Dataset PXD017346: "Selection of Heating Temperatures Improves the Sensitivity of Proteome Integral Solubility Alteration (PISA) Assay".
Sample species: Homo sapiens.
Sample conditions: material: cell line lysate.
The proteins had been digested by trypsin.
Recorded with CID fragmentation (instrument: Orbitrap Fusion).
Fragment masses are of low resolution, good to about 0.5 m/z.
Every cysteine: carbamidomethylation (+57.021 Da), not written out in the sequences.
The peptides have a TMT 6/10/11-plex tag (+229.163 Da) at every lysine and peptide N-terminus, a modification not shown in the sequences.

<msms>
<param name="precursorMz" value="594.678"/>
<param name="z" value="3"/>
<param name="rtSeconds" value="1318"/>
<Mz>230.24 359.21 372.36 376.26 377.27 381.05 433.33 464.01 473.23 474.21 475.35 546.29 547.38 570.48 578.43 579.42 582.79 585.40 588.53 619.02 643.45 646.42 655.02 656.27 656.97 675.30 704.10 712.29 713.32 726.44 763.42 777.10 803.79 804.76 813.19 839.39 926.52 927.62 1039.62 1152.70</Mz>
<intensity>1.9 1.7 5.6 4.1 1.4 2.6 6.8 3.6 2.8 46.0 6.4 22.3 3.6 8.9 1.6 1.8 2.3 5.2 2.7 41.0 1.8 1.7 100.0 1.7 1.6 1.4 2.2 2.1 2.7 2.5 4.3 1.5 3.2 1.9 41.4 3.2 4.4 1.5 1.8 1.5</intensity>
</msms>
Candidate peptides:
1. EDLRLPEGD(-h2o)LGK (confidence 0.85)
PTMs: dehydration on D9
Calculated monoisotopic mass: 1781.0089 Da
Intensity explained: 75%
Backbone bonds with an ion: 8 of 11
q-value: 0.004
Order not fixed by the main ion series: L3-R4, P6-G8
Explained peaks: 376.26 [y1]; 433.33 [y2]; 546.29 [y3]; 926.52 [y7]; 464.01 [y7++]; 1039.62 [y8]; 655.02 [y10++]; 712.29 [y11++]; 474.21 [b2]; 372.36 [b4++]; 570.48 [b8++]; 619.02 [b9++]; 726.44 [b4-NH3]; 839.39 [b5-NH3]; 377.27 [y1 isotope]; 475.35 [b2 isotope]; 547.38 [y3 isotope]; 927.62 [y7 isotope]